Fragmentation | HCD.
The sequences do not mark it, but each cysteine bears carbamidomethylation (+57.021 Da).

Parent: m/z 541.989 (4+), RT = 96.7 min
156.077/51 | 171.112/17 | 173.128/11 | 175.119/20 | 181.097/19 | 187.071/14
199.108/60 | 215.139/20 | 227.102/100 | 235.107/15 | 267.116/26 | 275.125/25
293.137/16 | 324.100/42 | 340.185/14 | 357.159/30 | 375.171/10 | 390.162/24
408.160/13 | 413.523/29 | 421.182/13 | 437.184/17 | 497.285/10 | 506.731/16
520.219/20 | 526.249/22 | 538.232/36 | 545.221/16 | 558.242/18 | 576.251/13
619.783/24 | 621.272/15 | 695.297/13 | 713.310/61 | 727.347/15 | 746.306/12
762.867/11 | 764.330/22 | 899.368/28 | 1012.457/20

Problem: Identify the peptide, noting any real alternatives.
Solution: YCLTPEYPELGEPAHN(deam)HH (secure)

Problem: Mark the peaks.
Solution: 156.08 [y1], 293.14 [y2], 408.16 [y3], 545.22 [y4], 713.31 [y6], 357.16 [y6^2], 899.37 [y8], 1012.46 [y9], 506.73 [y9^2], 619.78 [y11^2], 413.52 [y11^3], 324.10 [b2], 437.18 [b3], 538.23 [b4], 764.33 [b6], 275.13 [y2-H2O], 520.22 [b4-H2O], 746.31 [b6-H2O], 171.11 [internal-LG], 181.10 [internal-TP-H2O], 187.07 [internal-GE], 199.11 [internal-TP], 215.14 [internal-LT], 227.10 [internal-PE], 340.19 [internal-PEL], 375.17 [internal-CLT], 421.18 [internal-PAHN(deam)], 526.25 [internal-PELGE], 558.24 [internal-PAHN(deam)H]